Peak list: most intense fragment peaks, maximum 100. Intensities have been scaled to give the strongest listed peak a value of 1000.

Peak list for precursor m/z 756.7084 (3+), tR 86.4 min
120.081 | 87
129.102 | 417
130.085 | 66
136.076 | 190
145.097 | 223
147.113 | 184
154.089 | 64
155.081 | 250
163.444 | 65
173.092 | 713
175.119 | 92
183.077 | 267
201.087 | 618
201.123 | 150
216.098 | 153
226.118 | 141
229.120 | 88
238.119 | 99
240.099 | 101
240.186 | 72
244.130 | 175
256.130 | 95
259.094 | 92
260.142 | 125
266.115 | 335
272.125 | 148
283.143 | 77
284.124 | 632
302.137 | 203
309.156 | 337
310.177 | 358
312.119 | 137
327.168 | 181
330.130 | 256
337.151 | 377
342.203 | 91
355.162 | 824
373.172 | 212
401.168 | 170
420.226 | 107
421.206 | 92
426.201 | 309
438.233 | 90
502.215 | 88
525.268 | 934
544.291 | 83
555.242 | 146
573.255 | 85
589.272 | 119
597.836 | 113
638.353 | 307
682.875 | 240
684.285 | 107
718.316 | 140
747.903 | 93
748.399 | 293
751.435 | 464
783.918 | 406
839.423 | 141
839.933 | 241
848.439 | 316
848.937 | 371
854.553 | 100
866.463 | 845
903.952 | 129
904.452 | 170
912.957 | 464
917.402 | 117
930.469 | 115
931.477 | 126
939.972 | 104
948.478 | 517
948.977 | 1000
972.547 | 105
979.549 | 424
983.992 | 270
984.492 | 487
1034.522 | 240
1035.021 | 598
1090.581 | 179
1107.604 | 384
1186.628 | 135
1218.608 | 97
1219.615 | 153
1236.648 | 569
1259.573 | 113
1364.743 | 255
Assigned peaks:
m/z 129.102: y1-H2O
m/z 130.085: y1-NH3
m/z 136.076: imm. Y
m/z 147.113: y1
m/z 173.092: a2
m/z 183.077: b2-H2O
m/z 201.087: b2
m/z 201.123: internal IS
m/z 216.098: internal SQ
m/z 226.118: internal ATA-H2O
m/z 229.120: internal ID
m/z 244.130: internal ATA
m/z 259.094: internal EE
m/z 260.142: internal MK
m/z 272.125: internal AAE
m/z 284.124: b3-H2O
m/z 302.137: b3
m/z 310.177: y2
m/z 312.119: internal AEE-H2O
m/z 330.130: internal AEE
m/z 342.203: internal IDL
m/z 355.162: b4-H2O
m/z 373.172: b4
m/z 401.168: internal AAEE
m/z 420.226: y3-H2O
m/z 421.206: y3-NH3
m/z 426.201: b5-H2O
m/z 438.233: y3
m/z 525.268: y4
m/z 555.242: b6-H2O
m/z 573.255: b6
m/z 638.353: y5
m/z 682.875: y11²⁺
m/z 684.285: b7-H2O
m/z 748.399: y12²⁺
m/z 751.435: y6
m/z 783.918: y13²⁺
m/z 839.423: y14-H2O²⁺
m/z 839.933: y14-NH3²⁺
m/z 848.439: y14²⁺
m/z 848.937: y14²⁺ iso1
m/z 866.463: y7
m/z 903.952: y15-H2O²⁺
m/z 904.452: y15-NH3²⁺
m/z 912.957: y15²⁺
m/z 939.972: y16-NH3²⁺
m/z 948.478: y16²⁺
m/z 948.977: y16²⁺ iso1
m/z 979.549: y8
m/z 983.992: y17²⁺
m/z 984.492: y17²⁺ iso1
m/z 1034.522: y18²⁺
m/z 1090.581: y9-NH3
m/z 1107.604: y9
m/z 1219.615: y10-NH3
m/z 1236.648: y10
m/z 1364.743: y11
Sequences that fit:
* EATAAEEAMKEQIDLISQYK | firm
Modified residues: none
Monoisotopic mass: 2267.0991 Da
Intensity explained: 79%
From protein: Uncharacterized protein (TGME49_313380, A0A125YKB4)
Taxon: Toxoplasma gondii
Precursor neutral mass: 2267.103 Da
Order taken from the database: E1-A2

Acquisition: Sampled organism(s): Toxoplasma gondii ME49. The sample: strain: ME49; extract: in-gel tryptic digest. enzyme=trypsin. Analysis was carried out on Orbitrap Eclipse.